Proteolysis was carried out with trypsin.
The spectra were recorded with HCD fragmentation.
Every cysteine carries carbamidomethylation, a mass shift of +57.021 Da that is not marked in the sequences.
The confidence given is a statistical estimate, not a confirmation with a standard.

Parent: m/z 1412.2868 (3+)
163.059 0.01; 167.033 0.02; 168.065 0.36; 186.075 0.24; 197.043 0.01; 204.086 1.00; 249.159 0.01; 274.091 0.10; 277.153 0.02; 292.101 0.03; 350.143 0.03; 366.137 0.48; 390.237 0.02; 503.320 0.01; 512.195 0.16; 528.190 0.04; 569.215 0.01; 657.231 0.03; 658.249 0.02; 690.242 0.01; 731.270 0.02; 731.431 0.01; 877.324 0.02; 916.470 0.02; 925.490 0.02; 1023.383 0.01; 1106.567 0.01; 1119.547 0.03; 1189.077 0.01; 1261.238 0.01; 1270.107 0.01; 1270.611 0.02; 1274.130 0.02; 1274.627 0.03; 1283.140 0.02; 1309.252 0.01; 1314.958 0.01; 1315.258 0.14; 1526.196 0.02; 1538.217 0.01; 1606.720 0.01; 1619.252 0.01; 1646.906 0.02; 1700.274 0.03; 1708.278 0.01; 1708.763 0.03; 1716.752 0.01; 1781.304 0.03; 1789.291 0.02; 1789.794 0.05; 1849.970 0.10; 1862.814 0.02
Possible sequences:
1. YIIILDPAISGN(+2586.92)ETK picked at isotope +1 (90%)
Mods: an N-glycan of composition HexNAc5Hex7Fuc1NeuAc1 on N12
Explained intensity: 80%
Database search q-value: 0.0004
Measured neutral mass: 4233.839 Da (M+1 peak)
What each peak is:
163.059 0.01 [none]; 167.033 0.02 [none]; 168.065 0.36 [HexNAc-2H2O oxonium]; 186.075 0.24 [HexNAc-H2O oxonium]; 197.043 0.01 [none]; 204.086 1.00 [HexNAc oxonium]; 249.159 0.01 [a2]; 274.091 0.10 [NeuAc-H2O oxonium]; 277.153 0.02 [b2]; 292.101 0.03 [NeuAc oxonium]; 350.143 0.03 [none]; 366.137 0.48 [HexHexNAc oxonium]; 390.237 0.02 [b3]; 503.320 0.01 [b4]; 512.195 0.16 [HexHexNAcFuc oxonium]; 528.190 0.04 [Hex2HexNAc oxonium]; 569.215 0.01 [none]; 657.231 0.03 [HexHexNAcNeuAc oxonium]; 658.249 0.02 [none]; 690.242 0.01 [none]; 731.270 0.02 [none]; 731.431 0.01 [b6]; 877.324 0.02 [none]; 916.470 0.02 [y9]; 925.490 0.02 [Y1²⁺]; 1023.383 0.01 [none]; 1106.567 0.01 [none]; 1119.547 0.03 [none]; 1189.077 0.01 [Y4²⁺]; 1261.238 0.01 [none]; 1270.107 0.01 [Y5²⁺]; 1270.611 0.02 [Y5²⁺ 13C]; 1274.130 0.02 [none]; 1274.627 0.03 [none]; 1283.140 0.02 [none]; 1309.252 0.01 [none]; 1314.958 0.01 [none]; 1315.258 0.14 [none]; 1526.196 0.02 [none]; 1538.217 0.01 [none]; 1606.720 0.01 [none]; 1619.252 0.01 [none]; 1646.906 0.02 [Y0]; 1700.274 0.03 [none]; 1708.278 0.01 [none]; 1708.763 0.03 [none]; 1716.752 0.01 [none]; 1781.304 0.03 [none]; 1789.291 0.02 [none]; 1789.794 0.05 [none]; 1849.970 0.10 [Y1]; 1862.814 0.02 [none]